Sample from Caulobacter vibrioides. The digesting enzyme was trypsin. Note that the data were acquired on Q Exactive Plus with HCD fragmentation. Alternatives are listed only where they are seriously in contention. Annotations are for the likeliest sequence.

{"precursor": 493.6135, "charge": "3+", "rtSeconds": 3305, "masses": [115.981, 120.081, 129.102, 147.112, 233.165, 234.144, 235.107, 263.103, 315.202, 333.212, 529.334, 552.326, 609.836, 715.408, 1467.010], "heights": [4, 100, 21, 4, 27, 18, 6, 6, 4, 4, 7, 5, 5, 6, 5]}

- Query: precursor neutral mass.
  1477.819 Da, which is the difference m/z − 1.00728 multiplied by 3.

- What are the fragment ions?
  imm(F) (120.081), y1-H2O (129.102), y1 (147.112), a2 (233.165), y2 (234.144), internal DF-CO (235.107), internal DF (263.103), y3-H2O (315.202), y3 (333.212), y5 (529.334), y10^2 (552.326), y11^2 (609.836), y7 (715.408)

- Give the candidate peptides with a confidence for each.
  FLDFLKADPVVSK
How sure: 0.99

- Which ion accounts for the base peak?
  Peak m/z 120.081 -> imm(F): the immonium ion of phenylalanine.

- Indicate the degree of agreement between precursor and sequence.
  The calculated m/z equals 493.6133; accordingly, the error equals +0.4 ppm.